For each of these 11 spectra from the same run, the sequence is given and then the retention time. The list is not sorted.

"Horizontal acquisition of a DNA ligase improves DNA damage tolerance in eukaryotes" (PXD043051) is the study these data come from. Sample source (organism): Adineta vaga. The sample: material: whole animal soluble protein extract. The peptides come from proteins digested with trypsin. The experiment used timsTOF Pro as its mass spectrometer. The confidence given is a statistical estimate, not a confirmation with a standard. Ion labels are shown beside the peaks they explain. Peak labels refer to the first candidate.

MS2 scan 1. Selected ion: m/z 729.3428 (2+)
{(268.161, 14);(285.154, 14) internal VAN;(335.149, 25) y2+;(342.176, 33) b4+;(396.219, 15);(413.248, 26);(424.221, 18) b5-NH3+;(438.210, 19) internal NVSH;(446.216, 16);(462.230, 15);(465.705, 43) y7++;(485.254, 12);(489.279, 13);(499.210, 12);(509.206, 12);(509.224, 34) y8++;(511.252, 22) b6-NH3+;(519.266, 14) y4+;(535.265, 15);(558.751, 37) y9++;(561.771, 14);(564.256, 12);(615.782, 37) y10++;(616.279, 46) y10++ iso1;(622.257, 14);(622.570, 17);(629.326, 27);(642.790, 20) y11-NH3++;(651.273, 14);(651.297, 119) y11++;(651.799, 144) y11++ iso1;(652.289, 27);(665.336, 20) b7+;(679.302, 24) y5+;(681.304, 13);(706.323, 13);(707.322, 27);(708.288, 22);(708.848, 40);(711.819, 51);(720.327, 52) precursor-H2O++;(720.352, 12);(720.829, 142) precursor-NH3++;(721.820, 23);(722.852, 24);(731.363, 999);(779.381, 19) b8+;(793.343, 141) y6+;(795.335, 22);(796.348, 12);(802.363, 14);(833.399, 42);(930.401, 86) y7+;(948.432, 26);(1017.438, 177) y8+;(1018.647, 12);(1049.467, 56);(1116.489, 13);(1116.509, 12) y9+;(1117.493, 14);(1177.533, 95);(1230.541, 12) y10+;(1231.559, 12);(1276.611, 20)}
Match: GVANVSHNC(cam)ALC(cam)R 99%
Recorded at 14.7 min

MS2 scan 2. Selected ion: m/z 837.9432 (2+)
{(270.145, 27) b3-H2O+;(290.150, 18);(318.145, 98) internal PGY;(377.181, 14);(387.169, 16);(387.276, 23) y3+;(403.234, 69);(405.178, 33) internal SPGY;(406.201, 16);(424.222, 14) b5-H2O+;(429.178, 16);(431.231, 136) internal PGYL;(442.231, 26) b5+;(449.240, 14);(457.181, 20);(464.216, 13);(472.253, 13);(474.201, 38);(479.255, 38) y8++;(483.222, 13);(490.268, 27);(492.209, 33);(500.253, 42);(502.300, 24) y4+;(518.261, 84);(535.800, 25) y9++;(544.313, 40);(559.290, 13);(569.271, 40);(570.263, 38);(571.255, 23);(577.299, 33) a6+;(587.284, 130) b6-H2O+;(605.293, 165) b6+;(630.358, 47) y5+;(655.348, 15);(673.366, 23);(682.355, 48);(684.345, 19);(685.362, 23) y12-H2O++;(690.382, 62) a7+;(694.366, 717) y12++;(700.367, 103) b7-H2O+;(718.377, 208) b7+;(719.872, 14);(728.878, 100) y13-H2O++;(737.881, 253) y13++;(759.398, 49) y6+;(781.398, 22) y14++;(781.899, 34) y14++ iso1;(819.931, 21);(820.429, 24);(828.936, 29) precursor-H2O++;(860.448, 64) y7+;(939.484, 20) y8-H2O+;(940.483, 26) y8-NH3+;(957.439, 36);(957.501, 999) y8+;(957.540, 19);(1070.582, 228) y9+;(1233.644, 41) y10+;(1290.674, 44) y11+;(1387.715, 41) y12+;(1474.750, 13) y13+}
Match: ISSPGYLPTEQDVLR 99%
Recorded at 59.6 min

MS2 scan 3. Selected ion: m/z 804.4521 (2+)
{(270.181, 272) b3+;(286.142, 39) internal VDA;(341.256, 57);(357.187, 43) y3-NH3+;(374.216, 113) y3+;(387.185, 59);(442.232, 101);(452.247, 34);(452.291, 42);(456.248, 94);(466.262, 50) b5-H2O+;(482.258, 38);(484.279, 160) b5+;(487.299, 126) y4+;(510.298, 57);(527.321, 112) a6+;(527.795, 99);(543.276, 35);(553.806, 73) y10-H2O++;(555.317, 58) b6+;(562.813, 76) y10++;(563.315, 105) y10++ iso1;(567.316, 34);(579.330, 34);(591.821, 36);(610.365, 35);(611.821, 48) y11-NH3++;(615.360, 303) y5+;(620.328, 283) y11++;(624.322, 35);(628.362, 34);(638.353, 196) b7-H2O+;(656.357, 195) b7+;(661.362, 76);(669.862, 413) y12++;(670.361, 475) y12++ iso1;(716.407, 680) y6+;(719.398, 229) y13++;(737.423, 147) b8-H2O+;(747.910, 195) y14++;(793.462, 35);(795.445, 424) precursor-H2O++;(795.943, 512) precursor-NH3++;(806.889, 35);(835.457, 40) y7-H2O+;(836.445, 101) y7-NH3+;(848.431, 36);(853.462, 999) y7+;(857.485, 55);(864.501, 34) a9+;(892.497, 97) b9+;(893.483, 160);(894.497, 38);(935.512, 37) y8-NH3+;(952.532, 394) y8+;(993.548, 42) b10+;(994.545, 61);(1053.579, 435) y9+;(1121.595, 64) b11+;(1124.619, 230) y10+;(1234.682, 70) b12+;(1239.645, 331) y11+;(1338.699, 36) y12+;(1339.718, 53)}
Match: LGVVDATVHTQLAQR 90%; or LGVVDATVHTQIAQR 10%
I/L variants: identical fragment masses.
Recorded at 41.6 min

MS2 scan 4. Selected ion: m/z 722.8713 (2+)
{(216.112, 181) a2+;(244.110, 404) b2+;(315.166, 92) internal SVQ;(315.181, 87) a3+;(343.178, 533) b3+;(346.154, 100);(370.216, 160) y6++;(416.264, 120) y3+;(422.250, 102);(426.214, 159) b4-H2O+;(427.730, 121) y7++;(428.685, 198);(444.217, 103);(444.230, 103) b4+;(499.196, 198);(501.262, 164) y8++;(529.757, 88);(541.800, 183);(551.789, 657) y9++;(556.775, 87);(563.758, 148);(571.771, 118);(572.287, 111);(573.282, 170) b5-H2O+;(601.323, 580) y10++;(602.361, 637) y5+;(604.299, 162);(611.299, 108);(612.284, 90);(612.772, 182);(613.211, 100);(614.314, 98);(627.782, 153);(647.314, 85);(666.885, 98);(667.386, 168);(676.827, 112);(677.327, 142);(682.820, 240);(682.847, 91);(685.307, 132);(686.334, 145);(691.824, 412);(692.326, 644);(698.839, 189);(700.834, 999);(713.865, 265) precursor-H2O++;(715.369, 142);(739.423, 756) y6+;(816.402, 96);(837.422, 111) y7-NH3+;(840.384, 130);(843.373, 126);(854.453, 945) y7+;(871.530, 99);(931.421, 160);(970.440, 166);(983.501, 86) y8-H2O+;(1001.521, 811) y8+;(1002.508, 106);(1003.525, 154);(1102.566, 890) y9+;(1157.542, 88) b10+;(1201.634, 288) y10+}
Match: GWVTFDHSVQIR 99%
Recorded at 50.9 min

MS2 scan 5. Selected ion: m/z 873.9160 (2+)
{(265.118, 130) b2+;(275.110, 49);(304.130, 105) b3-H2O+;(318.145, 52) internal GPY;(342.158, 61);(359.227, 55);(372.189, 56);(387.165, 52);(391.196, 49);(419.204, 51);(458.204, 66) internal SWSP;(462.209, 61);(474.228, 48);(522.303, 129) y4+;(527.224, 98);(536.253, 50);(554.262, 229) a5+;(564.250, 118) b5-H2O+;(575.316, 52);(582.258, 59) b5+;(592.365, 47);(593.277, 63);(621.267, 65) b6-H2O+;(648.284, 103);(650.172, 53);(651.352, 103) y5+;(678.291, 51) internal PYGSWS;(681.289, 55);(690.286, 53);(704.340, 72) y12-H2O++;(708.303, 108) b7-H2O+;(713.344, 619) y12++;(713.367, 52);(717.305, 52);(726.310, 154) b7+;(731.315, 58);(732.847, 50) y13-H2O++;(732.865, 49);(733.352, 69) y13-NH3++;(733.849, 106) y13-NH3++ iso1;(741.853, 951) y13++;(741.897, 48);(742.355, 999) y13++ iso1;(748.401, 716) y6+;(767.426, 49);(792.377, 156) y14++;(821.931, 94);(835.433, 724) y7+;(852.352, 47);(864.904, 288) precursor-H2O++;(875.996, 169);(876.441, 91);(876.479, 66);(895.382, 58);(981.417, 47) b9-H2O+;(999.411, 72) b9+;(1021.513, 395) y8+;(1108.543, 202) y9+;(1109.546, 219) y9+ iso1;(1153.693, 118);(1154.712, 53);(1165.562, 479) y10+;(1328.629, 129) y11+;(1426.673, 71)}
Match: YTGPYGSWSPEYLAR 99%
Recorded at 64.3 min

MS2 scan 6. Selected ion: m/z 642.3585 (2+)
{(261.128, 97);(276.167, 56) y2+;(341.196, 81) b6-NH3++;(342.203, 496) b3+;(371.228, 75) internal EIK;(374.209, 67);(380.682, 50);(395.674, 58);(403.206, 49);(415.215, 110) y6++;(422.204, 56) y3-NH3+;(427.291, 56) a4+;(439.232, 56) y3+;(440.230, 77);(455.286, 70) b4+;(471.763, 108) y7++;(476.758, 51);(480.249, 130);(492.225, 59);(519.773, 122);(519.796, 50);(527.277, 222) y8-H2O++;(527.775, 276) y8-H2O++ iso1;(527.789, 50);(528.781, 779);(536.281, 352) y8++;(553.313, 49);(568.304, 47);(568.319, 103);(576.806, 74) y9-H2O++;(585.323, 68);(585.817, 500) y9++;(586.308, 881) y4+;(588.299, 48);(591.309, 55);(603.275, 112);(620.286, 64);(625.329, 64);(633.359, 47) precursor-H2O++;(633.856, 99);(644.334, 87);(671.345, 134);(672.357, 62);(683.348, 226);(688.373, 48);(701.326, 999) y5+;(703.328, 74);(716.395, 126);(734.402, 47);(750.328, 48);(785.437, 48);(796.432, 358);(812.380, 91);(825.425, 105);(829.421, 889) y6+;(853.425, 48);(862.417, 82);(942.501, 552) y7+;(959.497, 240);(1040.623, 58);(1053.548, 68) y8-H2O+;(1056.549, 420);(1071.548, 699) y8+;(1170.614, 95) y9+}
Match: IVEIKDFYTR 99%
Recorded at 45.2 min

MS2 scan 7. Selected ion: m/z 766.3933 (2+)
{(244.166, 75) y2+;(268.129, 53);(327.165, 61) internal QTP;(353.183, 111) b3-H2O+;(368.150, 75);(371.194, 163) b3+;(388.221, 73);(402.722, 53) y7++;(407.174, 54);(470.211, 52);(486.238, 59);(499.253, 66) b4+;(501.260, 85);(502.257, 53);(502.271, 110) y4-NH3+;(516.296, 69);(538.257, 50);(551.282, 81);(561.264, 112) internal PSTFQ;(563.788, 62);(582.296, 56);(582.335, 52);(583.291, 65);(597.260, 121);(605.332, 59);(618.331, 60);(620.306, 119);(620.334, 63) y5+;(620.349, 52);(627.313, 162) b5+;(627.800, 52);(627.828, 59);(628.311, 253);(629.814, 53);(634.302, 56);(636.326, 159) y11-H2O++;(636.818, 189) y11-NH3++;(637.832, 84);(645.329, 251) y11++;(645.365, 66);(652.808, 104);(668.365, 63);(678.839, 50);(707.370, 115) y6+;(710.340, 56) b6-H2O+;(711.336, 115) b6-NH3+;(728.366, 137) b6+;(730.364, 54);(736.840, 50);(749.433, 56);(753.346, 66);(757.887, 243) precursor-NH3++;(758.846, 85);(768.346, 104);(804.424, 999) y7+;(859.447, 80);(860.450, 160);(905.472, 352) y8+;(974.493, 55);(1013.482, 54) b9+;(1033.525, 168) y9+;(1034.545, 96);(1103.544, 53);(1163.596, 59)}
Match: LEQQQTPSTFQPK 99%
Recorded at 27.2 min

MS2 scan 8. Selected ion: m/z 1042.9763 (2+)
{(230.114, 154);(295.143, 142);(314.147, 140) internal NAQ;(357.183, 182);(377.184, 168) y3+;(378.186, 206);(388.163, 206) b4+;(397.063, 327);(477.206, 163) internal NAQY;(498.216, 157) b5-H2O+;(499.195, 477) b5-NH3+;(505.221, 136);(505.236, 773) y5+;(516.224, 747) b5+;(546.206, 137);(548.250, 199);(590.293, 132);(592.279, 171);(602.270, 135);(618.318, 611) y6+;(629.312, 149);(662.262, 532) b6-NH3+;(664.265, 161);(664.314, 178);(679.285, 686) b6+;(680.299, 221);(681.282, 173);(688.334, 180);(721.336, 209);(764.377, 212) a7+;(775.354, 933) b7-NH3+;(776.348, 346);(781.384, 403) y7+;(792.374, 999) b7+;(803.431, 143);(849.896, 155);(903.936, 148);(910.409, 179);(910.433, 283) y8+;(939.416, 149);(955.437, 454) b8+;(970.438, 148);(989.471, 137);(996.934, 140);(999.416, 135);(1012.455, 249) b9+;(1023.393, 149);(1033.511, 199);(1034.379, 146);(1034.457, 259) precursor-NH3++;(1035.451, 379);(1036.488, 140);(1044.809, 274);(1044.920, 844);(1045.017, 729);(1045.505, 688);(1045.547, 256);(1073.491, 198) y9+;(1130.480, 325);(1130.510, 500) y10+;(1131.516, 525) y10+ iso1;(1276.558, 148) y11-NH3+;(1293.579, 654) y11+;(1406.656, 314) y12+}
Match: MANAQYIYGYEYLGASDR 99%
Recorded at 65.3 min

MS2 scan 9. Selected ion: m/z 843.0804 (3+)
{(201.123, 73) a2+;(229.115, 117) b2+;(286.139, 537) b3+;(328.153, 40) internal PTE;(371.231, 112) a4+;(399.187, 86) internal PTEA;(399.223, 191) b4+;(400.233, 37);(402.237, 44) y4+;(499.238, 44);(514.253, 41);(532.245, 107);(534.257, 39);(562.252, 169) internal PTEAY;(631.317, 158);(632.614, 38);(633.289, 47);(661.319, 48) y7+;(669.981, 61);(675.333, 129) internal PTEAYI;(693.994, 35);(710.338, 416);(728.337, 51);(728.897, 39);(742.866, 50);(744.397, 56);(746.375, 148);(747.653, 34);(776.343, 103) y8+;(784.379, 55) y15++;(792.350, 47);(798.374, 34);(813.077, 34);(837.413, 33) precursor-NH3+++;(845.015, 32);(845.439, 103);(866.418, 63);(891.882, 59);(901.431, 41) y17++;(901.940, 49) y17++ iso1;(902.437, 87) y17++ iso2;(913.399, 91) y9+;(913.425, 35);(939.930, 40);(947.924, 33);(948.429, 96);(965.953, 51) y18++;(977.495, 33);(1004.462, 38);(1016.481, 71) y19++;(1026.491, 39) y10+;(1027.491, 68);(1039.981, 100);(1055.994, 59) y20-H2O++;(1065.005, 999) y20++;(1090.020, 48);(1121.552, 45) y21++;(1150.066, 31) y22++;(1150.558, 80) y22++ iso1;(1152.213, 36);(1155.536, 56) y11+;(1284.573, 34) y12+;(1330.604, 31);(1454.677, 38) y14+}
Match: DLGLPTEAYIAVEEIHDDGSPASK 99%
Recorded at 82.7 min

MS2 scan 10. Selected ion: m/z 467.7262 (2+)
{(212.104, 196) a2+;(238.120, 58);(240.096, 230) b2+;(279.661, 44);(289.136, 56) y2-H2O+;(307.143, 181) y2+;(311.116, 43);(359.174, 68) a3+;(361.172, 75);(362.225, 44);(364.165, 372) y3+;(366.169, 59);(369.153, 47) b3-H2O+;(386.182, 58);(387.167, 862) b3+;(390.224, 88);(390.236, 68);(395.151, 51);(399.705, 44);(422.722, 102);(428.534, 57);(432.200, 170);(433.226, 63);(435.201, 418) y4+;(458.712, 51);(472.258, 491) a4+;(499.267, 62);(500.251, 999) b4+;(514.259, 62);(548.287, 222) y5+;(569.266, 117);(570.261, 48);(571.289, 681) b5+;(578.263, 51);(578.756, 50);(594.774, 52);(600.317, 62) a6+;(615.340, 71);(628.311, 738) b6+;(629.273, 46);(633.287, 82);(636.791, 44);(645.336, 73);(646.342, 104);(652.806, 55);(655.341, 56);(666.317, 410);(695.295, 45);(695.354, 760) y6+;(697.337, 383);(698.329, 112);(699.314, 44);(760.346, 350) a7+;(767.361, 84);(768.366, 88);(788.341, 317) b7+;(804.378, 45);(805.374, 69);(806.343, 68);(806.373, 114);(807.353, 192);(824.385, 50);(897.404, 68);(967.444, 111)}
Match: (pyro)-QQFIAGC(cam)K 99%
Recorded at 17.6 min

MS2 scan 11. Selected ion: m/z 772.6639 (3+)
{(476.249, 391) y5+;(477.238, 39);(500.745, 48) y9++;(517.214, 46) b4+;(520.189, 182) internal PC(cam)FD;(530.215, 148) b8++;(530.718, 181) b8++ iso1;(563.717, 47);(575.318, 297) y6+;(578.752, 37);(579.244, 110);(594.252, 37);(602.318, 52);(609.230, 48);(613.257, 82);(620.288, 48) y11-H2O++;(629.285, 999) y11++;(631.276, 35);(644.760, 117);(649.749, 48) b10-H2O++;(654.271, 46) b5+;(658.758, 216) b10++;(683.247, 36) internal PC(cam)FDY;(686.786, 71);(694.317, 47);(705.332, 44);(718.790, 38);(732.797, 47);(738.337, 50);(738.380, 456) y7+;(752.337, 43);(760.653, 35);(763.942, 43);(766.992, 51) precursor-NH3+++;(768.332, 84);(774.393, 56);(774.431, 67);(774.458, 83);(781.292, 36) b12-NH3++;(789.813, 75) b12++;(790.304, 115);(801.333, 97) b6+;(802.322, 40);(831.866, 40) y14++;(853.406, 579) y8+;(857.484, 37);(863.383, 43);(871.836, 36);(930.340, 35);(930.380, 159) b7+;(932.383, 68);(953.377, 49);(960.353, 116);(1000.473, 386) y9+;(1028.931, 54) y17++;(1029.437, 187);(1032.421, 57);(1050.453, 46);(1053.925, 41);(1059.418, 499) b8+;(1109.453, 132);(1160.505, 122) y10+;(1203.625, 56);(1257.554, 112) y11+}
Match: VC(cam)EQHFEEPC(cam)FDYVGNGTK 99%
Recorded at 48.1 min